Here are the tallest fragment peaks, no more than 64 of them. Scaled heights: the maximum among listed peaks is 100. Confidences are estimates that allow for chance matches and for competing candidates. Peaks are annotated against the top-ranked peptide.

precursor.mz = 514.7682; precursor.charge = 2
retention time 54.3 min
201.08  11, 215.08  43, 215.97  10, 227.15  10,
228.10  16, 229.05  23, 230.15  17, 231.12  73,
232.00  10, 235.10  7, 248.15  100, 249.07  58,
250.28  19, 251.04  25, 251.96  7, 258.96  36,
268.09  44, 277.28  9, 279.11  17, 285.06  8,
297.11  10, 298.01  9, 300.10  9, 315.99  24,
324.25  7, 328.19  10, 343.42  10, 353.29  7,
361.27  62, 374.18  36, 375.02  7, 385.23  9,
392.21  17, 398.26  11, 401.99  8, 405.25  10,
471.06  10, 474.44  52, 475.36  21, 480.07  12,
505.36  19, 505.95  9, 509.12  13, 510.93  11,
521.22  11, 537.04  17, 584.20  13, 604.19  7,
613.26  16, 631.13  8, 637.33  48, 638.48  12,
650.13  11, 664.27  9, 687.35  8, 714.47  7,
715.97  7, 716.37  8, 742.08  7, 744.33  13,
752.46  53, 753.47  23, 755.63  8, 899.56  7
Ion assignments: [(248.15, "y2 +TK"), (361.27, "y3 +I"), (474.44, "y4 +L"), (637.33, "y5 +Y"), (752.46, "y6 +D"), (899.56, "y7 +F"), (277.28, "b2 +EF"), (392.21, "b3 +D"), (231.12, "y2-NH3"), (374.18, "b3-H2O"), (505.95, "precursor-H2O^2+"), (375.02, "b3-H2O isotope"), (475.36, "y4 isotope"), (638.48, "y5 isotope"), (753.47, "y6 isotope")]
Matches:
1. EFDYLITK: firm
PTMs: none; Theoretical neutral mass: 1027.5226 Da; Precursor error: -0.7 ppm; Bond coverage: 6 of 7; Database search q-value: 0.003; Cleavage: one end was not made by the enzyme; Residues the ladder does not order: T7-K8

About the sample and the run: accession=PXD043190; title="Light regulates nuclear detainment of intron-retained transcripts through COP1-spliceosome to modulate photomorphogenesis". The sample was prepared from Arabidopsis thaliana. Conditions of this sample: genotype: DCS5 overexpression (YFP tag); treatment: immunoprecipitation bait DCS5 (YFP tag). enzyme=trypsin. The mass spectrometer used was Orbitrap Fusion, with HCD as the fragmentation method. Expect fragment mass errors of up to 0.5 m/z.